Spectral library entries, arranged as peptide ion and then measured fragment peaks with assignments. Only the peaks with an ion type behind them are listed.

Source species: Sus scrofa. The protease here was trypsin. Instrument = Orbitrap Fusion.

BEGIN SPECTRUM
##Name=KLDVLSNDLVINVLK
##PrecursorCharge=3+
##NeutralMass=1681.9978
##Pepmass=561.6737
mz	relative abundance	assignment
147.114	26	y1
260.200	24	y2
317.113	15	SND internal
327.207	63	VIN internal
357.219	8	b3
359.270	13	y3
426.276	16	VINV internal
430.198	11	LSND internal
438.272	12	b4-H2O
440.291	10	LVIN internal
456.287	29	b4
473.314	27	y4
541.377	44	a5
569.372	33	b5
586.399	94	y5
656.403	9	b6
685.468	87	y6
770.448	8	b7
798.553	12	y7
868.455	15	b8-NH3
885.477	100	b8
981.540	9	b9-NH3
998.559	21	b9
END SPECTRUM
Reliability: 99%

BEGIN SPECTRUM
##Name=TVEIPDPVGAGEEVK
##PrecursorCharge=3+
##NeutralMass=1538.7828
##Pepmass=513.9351
mz	relative abundance	assignment
130.086	4	y1-NH3
147.112	6	y1
169.133	7	PV-CO internal
173.127	29	a2
185.091	3	PD-CO internal
197.128	6	PV internal
201.122	11	b2
213.086	9	PD internal
215.138	4	EI-CO internal
243.133	4	EI internal
246.180	5	y2
310.139	4	PDP internal
330.165	21	b3
375.225	4	y3
409.207	6	PDPV internal
415.256	4	a4
443.244	33	b4
455.212	4	EIPD internal
549.277	6	y11++
632.322	8	y6
637.317	6	b6-H2O
655.327	19	b6
689.347	100	y7
752.378	9	b7
788.413	7	y8
885.463	12	y9
END SPECTRUM
Reliability: 99%